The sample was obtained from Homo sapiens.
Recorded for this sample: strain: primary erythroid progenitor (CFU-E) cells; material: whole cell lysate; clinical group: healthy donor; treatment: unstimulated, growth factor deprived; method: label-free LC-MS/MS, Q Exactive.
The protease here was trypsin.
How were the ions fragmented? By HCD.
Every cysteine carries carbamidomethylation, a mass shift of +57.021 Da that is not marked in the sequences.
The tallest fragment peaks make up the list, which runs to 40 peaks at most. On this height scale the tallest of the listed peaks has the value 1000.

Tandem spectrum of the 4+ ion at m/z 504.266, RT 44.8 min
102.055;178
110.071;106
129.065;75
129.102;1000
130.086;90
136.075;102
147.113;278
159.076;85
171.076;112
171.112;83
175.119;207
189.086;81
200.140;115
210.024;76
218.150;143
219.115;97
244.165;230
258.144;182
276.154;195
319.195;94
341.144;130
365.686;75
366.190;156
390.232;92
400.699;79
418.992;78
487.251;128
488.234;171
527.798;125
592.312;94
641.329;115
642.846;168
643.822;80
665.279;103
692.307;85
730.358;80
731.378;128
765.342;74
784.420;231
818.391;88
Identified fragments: 147.113 y1 | 276.154 y2 | 488.234 y4 | 784.420 y7 | 527.798 y10 2+ | 592.312 y11 2+ | 642.846 y12 2+ | 365.686 b7 2+ | 129.102 y1-H2O | 130.086 y1-NH3 | 258.144 y2-H2O | 641.329 b6-H2O | 102.055 a1 | 189.086 a2
What it could be:
1) ESLKNSATEAAKPAKPDEK (confidence 90%)
Monoisotopic mass: 2013.0378 Da; Intensity explained: 51%; Bonds covered: 7 of 18; Protein: Exosome RNA helicase MTR4 (MTREX, P42285); Residues: 705-723; Organism: Homo sapiens